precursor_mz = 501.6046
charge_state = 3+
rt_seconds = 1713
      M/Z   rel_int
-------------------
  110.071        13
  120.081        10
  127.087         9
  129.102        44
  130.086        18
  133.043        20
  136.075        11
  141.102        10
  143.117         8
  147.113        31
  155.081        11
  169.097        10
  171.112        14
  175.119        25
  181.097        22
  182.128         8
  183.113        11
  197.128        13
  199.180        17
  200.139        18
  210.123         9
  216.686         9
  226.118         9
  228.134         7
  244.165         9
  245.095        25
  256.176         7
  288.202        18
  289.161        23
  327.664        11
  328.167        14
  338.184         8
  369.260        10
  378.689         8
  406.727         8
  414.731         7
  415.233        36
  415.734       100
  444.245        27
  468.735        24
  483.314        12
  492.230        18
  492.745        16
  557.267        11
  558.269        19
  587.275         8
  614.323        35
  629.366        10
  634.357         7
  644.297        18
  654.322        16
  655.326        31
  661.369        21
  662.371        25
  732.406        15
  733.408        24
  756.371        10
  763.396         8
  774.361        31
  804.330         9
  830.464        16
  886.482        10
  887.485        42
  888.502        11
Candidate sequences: {"RVLNQEEMDKIK": 0.90}
Chemical formula: C63H111N19O21S
Theoretical neutral mass: 1501.7923 Da
Intensity explained: 14%
Cleavages seen: 5 of 11
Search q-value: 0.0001
From protein: Caspase-1 (Casp1, P29452)
Residues the ladder does not order: R1-V2, N4-E6, M8-I11
Annotation:
  147.113 y1 +K
  634.357 y5
  763.396 y6 +E
  256.176 b2 +RV
  369.260 b3 +L
  129.102 y1-18
  130.086 y1-17
  120.081 b2-17^2
  492.230 b8-17^2

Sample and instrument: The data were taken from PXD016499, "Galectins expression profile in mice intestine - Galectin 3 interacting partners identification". Sample source (organism): Mus musculus. Experimental condition: strain: C57BL/6; material: jejunum enterocytes. Enzymatic digestion was performed using trypsin. Fragmentation was done with HCD.